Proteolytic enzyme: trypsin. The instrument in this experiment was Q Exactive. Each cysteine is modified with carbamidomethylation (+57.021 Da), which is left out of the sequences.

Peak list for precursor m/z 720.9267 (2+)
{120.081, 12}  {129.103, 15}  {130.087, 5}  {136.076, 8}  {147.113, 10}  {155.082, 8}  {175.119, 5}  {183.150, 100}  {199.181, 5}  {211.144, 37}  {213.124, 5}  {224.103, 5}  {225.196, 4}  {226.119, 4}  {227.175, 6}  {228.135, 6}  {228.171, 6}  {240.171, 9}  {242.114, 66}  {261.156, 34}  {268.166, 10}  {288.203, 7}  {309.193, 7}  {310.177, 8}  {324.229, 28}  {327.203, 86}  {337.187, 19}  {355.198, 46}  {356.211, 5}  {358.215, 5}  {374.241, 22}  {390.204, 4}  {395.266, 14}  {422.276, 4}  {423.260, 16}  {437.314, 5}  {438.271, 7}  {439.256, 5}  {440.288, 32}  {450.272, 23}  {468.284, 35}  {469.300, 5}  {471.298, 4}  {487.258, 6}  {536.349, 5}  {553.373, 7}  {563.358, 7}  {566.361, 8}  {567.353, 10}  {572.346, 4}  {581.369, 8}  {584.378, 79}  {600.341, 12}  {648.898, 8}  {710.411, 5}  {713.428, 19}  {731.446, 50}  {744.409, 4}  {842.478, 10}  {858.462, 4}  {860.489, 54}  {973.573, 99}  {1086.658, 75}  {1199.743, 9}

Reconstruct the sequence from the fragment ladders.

The precursor has m/z 720.9267 and charge 2+, which gives a neutral mass of 1439.839 Da.

Series: y; read from: C-terminus; start: water plus a proton (19.018):
y1 147.113: +128.095 = K
y2 261.156: +114.043 = N
y3 374.241: +113.085 = L/I
y5 584.378: +210.137 = a gap that could be L/I + P
y6 731.446: +147.068 = F
y7 860.489: +129.043 = E
y8 973.573: +113.084 = L/I
y9 1086.658: +113.085 = L/I
y10 1199.743: +113.085 = L/I
The gap from the last y ion to the whole peptide (MH+) is 241.10, which corresponds to a gap, not read here

b series, read from the N-terminus, starting from a proton (1.007):
b(n) 242.114: +241.107 = a gap, not read here
b(n) 355.198: +113.084 = L/I
b(n) 468.284: +113.086 = L/I
b(n) 581.369: +113.085 = L/I
b(n) 710.411: +129.042 = E

Putting the steps together: [241.107]LLLEF[210.137]LNK. This is not a full sequence. L = Leu or Ile.

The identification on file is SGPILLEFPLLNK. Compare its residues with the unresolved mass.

241.107: SGP, 241.106 by calculation
210.137: PL, 210.137 by calculation
Calculated mass 1439.839 Da; observed 1439.839 Da.

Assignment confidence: 0.99
Labelled peaks: 120.081 immonium F; 129.103 y1-18; 130.087 y1-17; 147.113 y1; 155.082 int(GP); 183.150 int(PI-28); 199.181 int(IL-28); 211.144 int(PI); 224.103 b3-18; 227.175 int(IL); 228.135 int(LN); 242.114 b3; 261.156 y2; 268.166 int(GPI); 324.229 int(PIL); 327.203 a4; 337.187 b4-18; 355.198 b4; 358.215 int(FPL); 374.241 y3; 390.204 int(LEF); 437.314 int(PILL); 438.271 int(PLLN); 440.288 a5; 450.272 b5-18; 468.284 b5; 469.300 int(ILLE); 471.298 int(FPLL); 487.258 int(LEFP); 553.373 a6; 563.358 b6-18; 566.361 int(PILLE); 567.353 y5-17; 581.369 b6; 584.378 y5; 648.898 y11(2+); 710.411 b7; 713.428 int(PILLEF); 731.446 y6; 842.478 y7-18; 860.489 y7; 973.573 y8; 1086.658 y9; 1199.743 y10